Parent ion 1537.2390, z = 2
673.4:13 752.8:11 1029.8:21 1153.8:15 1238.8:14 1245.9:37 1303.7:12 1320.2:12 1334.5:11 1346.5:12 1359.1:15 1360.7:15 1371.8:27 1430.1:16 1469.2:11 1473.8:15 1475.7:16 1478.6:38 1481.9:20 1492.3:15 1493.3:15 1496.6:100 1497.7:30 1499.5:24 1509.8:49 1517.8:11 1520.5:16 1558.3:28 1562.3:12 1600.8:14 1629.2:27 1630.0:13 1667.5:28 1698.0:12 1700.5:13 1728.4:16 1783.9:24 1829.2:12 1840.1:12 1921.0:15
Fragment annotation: y9 (1029.8); y11 (1245.9); y12 (1359.1); y13 (1430.1); y14 (1558.3); y15 (1629.2); y15 M+1 (1630.0); b16-H2O (1698.0); b17 or y17 (1829.2)
Assignment: EEGQEPDAFELTVAQALSELEGANQELR
Estimated confidence: fairly high
Alternatives: none found
PTMs: none
Elemental formula: C130H205N35O51
Monoisotopic mass: 3072.4524 Da
Error: +3.6 ppm
Intensity explained: 22%
Cleavages seen: 6 of 27
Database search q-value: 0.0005
Protein: 40S ribosomal protein S7 (SELMODRAFT_148446, D8RMQ2)
Species: Selaginella moellendorffii
Observed mass: 3072.463 Da

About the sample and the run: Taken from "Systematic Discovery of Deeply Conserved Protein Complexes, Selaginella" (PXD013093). The sample was obtained from Selaginella moellendorffii. Conditions of this sample: run type: fraction series; material: green tissue; extract: native protein extract, size exclusion chromatography; fraction: SEC fraction 06. The proteins were cleaved with trypsin. The instrument was Orbitrap Fusion Lumos. Expect fragment mass errors of up to 0.5 m/z.